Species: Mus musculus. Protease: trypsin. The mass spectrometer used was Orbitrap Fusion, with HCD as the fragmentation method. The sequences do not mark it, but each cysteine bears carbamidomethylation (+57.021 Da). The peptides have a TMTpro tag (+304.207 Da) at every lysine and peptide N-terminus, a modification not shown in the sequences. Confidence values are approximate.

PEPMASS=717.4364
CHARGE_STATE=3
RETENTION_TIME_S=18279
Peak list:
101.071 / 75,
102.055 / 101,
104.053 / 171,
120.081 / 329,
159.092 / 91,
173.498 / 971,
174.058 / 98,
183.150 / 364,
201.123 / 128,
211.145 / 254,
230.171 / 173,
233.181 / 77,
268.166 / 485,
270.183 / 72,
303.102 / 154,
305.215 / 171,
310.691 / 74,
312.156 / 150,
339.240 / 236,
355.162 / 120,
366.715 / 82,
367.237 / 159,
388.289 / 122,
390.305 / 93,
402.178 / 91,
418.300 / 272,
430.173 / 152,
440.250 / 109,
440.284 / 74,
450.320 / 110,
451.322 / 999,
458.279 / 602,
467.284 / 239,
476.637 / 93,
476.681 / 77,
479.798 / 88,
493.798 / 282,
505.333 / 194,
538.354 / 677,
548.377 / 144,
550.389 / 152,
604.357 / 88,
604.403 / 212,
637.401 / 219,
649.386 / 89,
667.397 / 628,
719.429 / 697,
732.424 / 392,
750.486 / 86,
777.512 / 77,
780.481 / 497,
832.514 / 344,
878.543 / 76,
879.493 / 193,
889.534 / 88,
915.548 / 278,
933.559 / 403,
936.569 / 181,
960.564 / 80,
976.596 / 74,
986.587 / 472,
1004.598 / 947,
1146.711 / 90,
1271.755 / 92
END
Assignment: LSVDLTAPLGVLQ[Deamidated]SK
How sure: 0.99
Alternatives: none found
Elemental formula: C85[13C]14H170N18[15N]4O29 | Share of listed intensity explained: 57% | Cleavages seen: 13 of 14 | From protein: Myb-binding protein 1A (Mybbp1a, Q7TPV4) | Order not fixed by the main ion series: P8-L9
Marked peaks: y1 451.322; y2 538.354; y3 667.397; y4 780.481; y5^2 440.284; y6 936.569; y8 1146.711; b1 418.300; b2 505.333; b3 604.403; b4 719.429; b5 832.514; b6 933.559; b7 1004.598; b10 1271.755; y3-H2O 649.386; b6-H2O 915.548; b7-H2O 986.587; a1 390.305; int(PL-CO) 183.150; int(PL) 211.145; int(PLG) 268.166; int(LGV) 270.183; int(PLGV) 367.237; tag ion 305.215